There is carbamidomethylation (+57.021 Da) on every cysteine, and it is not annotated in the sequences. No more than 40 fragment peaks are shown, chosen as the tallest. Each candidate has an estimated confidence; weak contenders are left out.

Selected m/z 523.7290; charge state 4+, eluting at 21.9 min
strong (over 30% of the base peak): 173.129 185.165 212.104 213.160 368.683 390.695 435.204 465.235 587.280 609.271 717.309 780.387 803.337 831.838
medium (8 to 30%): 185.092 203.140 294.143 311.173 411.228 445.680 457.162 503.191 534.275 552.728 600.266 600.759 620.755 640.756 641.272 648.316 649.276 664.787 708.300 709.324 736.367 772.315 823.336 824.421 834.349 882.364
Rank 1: QTVTGGDSEIVDGFNVCQK, carrying a calcium ion in place of two protons (+37.947 Da) at an undetermined site
Probability correct: 90%
Alternatives: -
Species: Homo sapiens
Peaks accounted for: 212.104 b2-H2O; 311.173 b3-H2O; 435.204 y3; 503.191 y8++; 534.275 y4; 552.728 y9++; 600.266 y10-H2O++; 600.759 y10-NH3++; 609.271 y10++; 648.316 y5; 664.787 y11-H2O++; 708.300 y12-H2O++; 717.309 y12++; 803.337 y14++; 823.336 y15-NH3++; 831.838 y15++; 882.364 y16++

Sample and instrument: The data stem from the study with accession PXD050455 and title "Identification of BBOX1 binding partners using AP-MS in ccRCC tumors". Species sampled: Homo sapiens. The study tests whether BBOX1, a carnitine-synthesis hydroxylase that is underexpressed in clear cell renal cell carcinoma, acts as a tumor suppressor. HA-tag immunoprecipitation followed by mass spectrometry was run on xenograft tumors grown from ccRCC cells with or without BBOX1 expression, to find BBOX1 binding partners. Sample conditions: material: cell-derived xenograft tumor; extract: HA-agarose immunoprecipitate, tryptic digest. The digestion used trypsin. Instrument: Q Exactive HF; fragmentation: HCD.